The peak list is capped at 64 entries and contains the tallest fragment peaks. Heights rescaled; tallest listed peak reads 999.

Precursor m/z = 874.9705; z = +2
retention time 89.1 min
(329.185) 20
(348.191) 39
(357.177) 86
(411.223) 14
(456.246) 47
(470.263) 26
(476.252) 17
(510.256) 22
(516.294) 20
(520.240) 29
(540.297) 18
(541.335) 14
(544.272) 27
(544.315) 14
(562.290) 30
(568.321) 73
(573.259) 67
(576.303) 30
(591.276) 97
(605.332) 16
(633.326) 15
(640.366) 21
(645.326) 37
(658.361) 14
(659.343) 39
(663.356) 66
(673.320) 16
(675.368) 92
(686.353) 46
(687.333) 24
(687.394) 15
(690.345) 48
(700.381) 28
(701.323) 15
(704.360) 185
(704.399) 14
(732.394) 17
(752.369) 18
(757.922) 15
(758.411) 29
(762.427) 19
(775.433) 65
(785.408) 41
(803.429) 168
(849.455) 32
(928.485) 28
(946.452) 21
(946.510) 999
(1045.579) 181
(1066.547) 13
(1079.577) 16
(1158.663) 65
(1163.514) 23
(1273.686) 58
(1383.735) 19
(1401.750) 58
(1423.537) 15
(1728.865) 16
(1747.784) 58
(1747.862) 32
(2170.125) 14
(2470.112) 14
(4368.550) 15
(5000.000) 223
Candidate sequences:
1. AYLQDLVPSVFNNLR [0.99]
Modifications: none
Calculated monoisotopic mass: 1747.9257 Da
Precursor mass error: +0.4 ppm
Matched intensity: 64%
Bond coverage: 9 of 14
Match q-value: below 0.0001
Measured neutral mass: 1747.926 Da
Residues the ladder does not order: A1-Y2, F11-R15
Fragment matches: 663.356 (y5), 762.427 (y6), 849.455 (y7), 946.510 (y8), 1045.579 (y9), 1158.663 (y10), 1273.686 (y11), 1401.750 (y12), 757.922 (y13^2+), 348.191 (b3), 476.252 (b4), 591.276 (b5), 704.360 (b6), 803.429 (b7), 1383.735 (y12-H2O), 686.353 (b6-H2O), 687.333 (b6-NH3), 775.433 (a7), 357.177 (int LQD), 456.246 (int QDLV), 470.263 (int LQDL), 520.240 (int YLQD)

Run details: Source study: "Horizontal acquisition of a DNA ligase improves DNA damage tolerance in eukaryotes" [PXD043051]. Sampled organism(s): Adineta vaga. Recorded for this sample: material: whole animal soluble protein extract. Proteins were cut into peptides with trypsin. Measurements were performed with timsTOF Pro as the instrument.